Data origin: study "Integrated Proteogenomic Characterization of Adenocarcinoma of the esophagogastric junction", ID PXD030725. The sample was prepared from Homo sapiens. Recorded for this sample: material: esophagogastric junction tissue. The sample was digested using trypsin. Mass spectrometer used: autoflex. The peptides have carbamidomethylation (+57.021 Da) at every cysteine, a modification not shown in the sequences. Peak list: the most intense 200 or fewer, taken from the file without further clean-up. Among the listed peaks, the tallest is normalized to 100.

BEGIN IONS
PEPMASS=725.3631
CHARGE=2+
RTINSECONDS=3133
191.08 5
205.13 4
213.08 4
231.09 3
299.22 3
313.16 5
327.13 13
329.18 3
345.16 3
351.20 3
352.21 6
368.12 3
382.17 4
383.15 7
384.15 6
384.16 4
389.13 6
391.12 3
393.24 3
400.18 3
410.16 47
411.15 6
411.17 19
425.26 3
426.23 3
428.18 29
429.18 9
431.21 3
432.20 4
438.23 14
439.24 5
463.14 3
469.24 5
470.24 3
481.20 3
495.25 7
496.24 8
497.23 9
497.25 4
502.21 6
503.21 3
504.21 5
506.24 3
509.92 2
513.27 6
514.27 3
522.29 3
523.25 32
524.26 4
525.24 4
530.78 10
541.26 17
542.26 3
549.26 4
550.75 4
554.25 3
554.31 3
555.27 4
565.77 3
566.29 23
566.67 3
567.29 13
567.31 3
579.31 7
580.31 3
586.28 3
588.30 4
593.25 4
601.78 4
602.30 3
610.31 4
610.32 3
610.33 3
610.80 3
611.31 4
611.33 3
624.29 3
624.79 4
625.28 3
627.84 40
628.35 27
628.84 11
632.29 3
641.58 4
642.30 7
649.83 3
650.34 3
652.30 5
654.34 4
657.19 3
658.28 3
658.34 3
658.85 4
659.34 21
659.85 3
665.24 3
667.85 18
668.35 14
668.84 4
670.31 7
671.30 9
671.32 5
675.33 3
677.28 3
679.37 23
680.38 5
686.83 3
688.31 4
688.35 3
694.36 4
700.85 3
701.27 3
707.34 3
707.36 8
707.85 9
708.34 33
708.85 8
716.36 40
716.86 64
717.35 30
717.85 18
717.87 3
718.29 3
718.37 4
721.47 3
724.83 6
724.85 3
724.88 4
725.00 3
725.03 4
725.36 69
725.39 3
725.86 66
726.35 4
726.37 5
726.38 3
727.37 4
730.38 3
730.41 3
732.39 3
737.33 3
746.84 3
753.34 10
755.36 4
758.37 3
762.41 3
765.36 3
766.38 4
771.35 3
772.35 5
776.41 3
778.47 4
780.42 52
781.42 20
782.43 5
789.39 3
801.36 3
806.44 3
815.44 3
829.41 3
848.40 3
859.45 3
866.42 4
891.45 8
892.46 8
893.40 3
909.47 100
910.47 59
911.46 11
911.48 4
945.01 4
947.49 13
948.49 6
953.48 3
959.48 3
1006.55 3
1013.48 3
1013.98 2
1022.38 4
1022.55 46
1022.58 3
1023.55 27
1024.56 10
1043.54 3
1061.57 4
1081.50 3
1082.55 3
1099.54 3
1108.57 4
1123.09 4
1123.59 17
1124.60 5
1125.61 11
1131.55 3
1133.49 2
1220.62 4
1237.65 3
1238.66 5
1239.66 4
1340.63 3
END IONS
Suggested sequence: DPNTIETLQSFGK (very high, 99%)
PTMs: none; Monoisotopic mass: 1448.7147 Da; Explained intensity: 59%; Bonds covered: 10 of 12; Taxon: Homo sapiens
Fragment matches:
213.08: b2
327.13: b3
329.18: internal NTI
351.20: y3
410.16: b4-18
411.15: b4-17
411.17: b4-18 M+1
426.23: internal PNTI
428.18: b4
429.18: b4 M+1
438.23: y4
439.24: y4 M+1
523.25: b5-18
524.26: b5-18 M+1
541.26: b5
542.26: b5 M+1
549.26: y5-17
555.27: internal PNTIE
566.29: y5
567.29: y5 M+1
610.32: y11-18^2
642.30: a6
652.30: b6-18
658.85: y12-18^2
659.34: y12-17^2
667.85: y12^2
668.35: y12^2 M+1
670.31: b6
679.37: y6
680.38: y6 M+1
716.36: precursor-18^2
716.86: precursor-17^2
717.35: precursor-17^2 M+1
725.36: precursor^2
725.86: precursor^2 M+1
726.37: precursor^2 M+2
753.34: b7-18
762.41: y7-18
771.35: b7
780.42: y7
781.42: y7 M+1
782.43: y7 M+2
866.42: b8-18
891.45: y8-18
909.47: y8
910.47: y8 M+1
911.48: y8 M+2
1022.55: y9
1023.55: y9 M+1
1081.50: b10-18
1099.54: b10
1123.59: y10
1124.60: y10 M+1
1220.62: y11-17
1237.65: y11